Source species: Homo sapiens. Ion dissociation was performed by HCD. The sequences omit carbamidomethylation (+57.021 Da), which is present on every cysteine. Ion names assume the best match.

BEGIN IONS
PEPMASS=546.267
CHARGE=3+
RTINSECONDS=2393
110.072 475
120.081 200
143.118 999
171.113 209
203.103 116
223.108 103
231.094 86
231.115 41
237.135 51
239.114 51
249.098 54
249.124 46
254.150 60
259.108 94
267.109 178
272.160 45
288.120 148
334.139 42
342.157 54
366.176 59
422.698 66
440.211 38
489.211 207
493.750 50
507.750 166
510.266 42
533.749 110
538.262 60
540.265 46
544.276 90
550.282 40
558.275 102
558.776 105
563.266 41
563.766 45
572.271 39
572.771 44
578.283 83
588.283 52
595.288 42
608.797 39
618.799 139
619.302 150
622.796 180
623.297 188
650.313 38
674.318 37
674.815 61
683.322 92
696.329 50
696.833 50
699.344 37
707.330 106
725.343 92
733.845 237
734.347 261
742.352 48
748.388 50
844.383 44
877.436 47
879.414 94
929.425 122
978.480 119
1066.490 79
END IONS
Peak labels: imm. H at 110.072, imm. F at 120.081, a2 at 143.118, b2 at 171.113, y2 at 223.108, int HV at 237.135, int HE-CO at 239.114, int HE-H2O at 249.098, b3-H2O at 254.150, int HE at 267.109, b3 at 272.160, int TEG at 288.120, y3-H2O at 334.139, int HGF at 342.157, int VHE at 366.176, b5-H2O at 440.211, y4 at 489.211, y9++ at 533.749, precursor-H2O+++ at 540.265, y5 at 588.283, y11++ at 618.799, y11++ isotope at 619.302, y12-H2O++ at 674.318, y12-H2O++ isotope at 674.815, y12++ at 683.322, y6-H2O at 707.330, y6 at 725.343, y13++ at 733.845, y13++ isotope at 734.347, y8 at 929.425, y9 at 1066.490
Shortlist:
  GLTEGLHGFHVHEFG (almost certain)
PTMs: none | Theoretical neutral mass: 1635.7794 Da | Matched intensity: 66% | Bonds covered: 9 of 14 | Residues whose order the peaks leave open: G1-L2, G5-L6, G8-F9, H12-E13, F14-G15